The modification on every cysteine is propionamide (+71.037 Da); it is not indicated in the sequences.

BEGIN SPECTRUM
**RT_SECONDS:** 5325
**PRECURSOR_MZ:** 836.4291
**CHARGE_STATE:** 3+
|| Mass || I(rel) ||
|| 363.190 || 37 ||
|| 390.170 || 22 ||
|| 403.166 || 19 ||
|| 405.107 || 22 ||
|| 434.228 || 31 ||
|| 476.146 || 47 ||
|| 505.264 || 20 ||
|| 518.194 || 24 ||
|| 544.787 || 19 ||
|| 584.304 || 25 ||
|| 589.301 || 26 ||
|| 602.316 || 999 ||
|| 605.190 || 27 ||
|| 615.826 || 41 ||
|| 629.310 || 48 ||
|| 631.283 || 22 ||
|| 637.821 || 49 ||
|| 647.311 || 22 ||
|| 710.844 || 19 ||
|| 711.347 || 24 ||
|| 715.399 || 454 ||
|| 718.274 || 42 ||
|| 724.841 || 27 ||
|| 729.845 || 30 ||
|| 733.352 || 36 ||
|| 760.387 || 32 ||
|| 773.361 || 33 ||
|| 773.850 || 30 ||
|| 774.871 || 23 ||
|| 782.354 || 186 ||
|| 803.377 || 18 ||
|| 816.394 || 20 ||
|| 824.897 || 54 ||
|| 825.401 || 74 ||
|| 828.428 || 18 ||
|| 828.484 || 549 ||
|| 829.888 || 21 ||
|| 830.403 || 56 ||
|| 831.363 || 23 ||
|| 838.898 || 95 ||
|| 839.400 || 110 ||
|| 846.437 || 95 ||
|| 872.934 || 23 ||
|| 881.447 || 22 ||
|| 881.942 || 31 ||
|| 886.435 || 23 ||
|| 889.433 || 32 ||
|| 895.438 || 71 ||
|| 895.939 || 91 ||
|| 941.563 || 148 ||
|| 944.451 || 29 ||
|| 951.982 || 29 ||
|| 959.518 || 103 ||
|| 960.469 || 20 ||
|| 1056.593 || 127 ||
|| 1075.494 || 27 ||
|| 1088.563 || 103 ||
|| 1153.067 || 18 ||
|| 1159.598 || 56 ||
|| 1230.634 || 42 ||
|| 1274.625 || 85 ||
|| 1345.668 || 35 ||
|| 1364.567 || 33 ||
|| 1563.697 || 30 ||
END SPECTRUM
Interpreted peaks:
774.871	y14++
959.518	b8+
1088.563	b9+ +E
544.787	b9++
1159.598	b10+ +A
1345.668	b11+ +W
1153.067	y20-H2O++
What it could be:
1) SPLM[Oxidation]CVLKEAWTELGLGM[Oxidation]AQAR 45%
2) MLRVPEPRPGEAETLAETEPER 5%
3) another sequence or form 50%
Different peptides fit this precursor.
Measured neutral mass: 2506.265 Da
Looks chimeric with: AKPYEGSILEADCDILIPAASEK (3+), giving y3+ 363.190, y4+ 434.228, y5+ 505.264, b5+ 589.301

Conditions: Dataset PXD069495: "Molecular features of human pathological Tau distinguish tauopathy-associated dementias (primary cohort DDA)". Species of origin: Homo sapiens. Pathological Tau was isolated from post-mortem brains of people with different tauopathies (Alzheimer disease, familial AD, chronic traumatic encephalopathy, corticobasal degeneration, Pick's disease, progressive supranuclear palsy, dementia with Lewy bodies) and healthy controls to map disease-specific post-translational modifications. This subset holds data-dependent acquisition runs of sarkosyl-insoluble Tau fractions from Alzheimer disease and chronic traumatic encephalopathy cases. Sample details: material: cerebral cortex; clinical group: Alzheimer disease; extract: sarkosyl-insoluble fraction. Enzyme: trypsin. The mass spectrometer used for acquisition was timsTOF Pro.